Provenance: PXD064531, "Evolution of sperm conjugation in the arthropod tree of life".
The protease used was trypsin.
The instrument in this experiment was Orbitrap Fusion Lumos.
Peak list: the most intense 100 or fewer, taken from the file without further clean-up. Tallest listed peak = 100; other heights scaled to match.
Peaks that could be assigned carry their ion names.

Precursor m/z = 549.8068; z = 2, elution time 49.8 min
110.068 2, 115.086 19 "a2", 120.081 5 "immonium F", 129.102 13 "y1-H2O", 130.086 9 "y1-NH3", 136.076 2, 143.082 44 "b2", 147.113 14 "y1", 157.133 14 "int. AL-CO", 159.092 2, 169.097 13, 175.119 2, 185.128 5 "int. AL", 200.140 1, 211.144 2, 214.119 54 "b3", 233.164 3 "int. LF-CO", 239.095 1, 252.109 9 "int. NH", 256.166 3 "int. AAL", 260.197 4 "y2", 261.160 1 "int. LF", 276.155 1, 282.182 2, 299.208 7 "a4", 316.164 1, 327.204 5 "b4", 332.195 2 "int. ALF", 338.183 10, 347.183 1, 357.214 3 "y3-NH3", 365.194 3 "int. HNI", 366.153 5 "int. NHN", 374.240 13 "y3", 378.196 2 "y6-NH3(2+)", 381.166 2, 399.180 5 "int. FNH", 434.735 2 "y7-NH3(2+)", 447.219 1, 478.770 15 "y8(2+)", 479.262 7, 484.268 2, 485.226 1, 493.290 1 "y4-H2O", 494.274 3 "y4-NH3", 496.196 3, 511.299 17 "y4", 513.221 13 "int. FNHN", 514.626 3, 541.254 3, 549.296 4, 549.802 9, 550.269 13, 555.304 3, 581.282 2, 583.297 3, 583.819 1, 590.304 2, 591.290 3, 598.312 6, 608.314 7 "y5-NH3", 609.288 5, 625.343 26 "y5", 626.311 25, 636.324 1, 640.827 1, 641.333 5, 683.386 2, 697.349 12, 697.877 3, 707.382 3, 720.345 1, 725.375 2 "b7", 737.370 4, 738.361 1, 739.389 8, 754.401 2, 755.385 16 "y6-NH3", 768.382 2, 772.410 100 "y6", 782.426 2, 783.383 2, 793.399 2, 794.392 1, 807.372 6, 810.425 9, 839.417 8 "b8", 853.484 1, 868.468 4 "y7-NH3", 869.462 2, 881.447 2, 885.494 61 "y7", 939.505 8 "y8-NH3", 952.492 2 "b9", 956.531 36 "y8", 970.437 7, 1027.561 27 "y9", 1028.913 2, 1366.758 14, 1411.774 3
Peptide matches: {"AAALFNHNIK": "99%"}
Modified residues: none; Chemical formula: C50H79N15O13; Error: +0.8 ppm; Share of listed intensity explained: 71%; Bonds covered: 9 of 9; Source protein: Uncharacterized protein (g.36718, A0A1B6GTQ0); Measured neutral mass: 1097.599 Da; Residues the ladder does not order: none